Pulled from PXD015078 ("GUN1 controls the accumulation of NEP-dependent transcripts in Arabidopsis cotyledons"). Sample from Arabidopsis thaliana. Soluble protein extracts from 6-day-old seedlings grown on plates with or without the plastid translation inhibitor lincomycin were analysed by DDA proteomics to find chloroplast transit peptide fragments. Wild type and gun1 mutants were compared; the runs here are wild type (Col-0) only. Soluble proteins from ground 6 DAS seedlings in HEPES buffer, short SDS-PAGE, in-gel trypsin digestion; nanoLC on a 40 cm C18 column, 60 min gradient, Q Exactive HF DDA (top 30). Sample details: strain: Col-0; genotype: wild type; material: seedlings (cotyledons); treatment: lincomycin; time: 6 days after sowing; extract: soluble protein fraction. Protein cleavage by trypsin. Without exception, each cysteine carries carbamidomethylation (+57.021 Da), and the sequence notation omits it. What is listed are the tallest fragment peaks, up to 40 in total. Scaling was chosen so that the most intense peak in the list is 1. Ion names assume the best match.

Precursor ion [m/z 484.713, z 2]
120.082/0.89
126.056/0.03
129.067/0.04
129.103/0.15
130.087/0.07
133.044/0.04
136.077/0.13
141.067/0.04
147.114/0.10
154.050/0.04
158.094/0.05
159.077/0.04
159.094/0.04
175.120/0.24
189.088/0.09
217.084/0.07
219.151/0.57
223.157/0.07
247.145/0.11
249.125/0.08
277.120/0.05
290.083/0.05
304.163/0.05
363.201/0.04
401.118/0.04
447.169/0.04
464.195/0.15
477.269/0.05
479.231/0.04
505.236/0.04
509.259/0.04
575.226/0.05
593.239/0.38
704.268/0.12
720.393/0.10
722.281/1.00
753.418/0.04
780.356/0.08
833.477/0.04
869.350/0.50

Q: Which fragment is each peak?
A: 175.120: y1 +R, 304.163: y2 +E, 464.195: y3 +C, 593.239: y4 +E, 722.281: y5 +E, 869.350: y6 +F, 247.145: b2 +VF, 505.236: b4 +EE, 158.094: y1-NH3, 447.169: y3-NH3, 575.226: y4-H2O, 704.268: y5-H2O, 219.151: a2, 249.125: internal-FE-CO, 277.120: internal-FE, 290.083: internal-EC, 120.082: Imm-F, 133.044: Imm-C(cam)

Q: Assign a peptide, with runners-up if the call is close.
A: {"VFEECER": "99%"}

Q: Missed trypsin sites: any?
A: No missed cleavages.